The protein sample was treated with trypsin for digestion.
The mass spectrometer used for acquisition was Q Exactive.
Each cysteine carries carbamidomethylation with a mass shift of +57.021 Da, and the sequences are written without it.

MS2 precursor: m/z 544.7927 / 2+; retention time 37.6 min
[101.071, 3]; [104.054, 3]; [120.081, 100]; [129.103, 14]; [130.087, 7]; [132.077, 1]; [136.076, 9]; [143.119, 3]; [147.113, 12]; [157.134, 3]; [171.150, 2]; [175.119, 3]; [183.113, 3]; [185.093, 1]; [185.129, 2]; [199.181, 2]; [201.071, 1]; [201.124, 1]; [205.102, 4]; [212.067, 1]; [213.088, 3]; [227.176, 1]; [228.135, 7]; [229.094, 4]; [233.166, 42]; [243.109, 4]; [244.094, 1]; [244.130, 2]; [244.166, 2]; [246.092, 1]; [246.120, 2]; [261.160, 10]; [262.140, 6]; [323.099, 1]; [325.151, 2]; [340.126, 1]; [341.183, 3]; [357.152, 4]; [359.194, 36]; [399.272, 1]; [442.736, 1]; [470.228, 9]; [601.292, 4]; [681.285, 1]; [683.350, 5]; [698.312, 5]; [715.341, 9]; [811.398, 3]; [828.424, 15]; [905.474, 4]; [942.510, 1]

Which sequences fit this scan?
FLLNNQPDK - near certain, 99%

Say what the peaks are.
101.071 is imm. Q, 120.081 is imm. F, 129.103 is y1-H2O, 130.087 is y1-NH3, 147.113 is y1, 185.093 is internal-PD-CO, 199.181 is internal-LL-CO, 213.088 is internal-PD, 227.176 is internal-LL, 228.135 is internal-LN, 229.094 is internal-NN, 233.166 is a2, 243.109 is internal-NQ, 244.130 is y4++, 261.160 is b2, 262.140 is y2, 341.183 is y3-H2O, 357.152 is internal-NNQ, 359.194 is y3, 470.228 is y4-NH3, 601.292 is y5, 698.312 is y6-NH3, 715.341 is y6, 811.398 is y7-NH3, 828.424 is y7

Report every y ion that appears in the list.
y1, y2, y3, y4, y5, y6 and y7.